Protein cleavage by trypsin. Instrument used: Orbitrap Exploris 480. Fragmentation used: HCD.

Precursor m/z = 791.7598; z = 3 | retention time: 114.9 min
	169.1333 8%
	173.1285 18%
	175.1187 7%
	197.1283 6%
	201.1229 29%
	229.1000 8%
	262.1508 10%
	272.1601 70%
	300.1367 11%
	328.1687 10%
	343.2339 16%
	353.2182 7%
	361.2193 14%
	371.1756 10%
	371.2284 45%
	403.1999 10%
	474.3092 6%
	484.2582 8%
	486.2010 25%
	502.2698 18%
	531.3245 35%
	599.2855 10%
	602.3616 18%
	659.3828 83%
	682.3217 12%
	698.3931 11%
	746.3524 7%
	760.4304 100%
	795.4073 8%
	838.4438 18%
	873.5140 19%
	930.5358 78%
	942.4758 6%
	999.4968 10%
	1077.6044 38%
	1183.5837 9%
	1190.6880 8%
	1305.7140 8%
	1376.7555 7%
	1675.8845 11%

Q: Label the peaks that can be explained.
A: 175.12 y1 +R, 262.15 y2 +S, 361.22 y3 +V, 531.32 y5 +GI, 602.36 y6 +A, 659.38 y7 +G, 760.43 y8 +T, 873.51 y9 +I, 930.54 y10 +G, 1077.60 y11 +F, 1190.69 y12 +L, 1305.71 y13 +D, 1376.76 y14 +A, 1675.88 y17 +PMA, 838.44 y17²⁺, 201.12 b2 +SL, 272.16 b3 +A, 371.23 b4 +V, 502.27 b5 +M, 698.39 b7 +PV, 1183.58 b12, 353.22 b4-H2O, 484.26 b5-H2O, 173.13 a2, 343.23 a4, 169.13 int. PV-CO, 197.13 int. PV, 229.10 int. MP, 300.14 int. PMA, 328.17 int. VMP, 371.18 int. PMAA, 486.20 int. PMAAD, 599.29 int. PMAADL

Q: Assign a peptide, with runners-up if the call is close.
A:
1. SLAVMPVPMAADLFGITGAGIVSR: 0.99

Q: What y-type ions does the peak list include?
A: y1, y2, y3, y5, y6, y7, y8, y9, y10, y11, y12, y13, y14 and y17.

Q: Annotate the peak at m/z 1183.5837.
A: That peak, m/z 1183.5837, is b12: the first 12 residues (SLAVMPVPMAAD), charge 1+.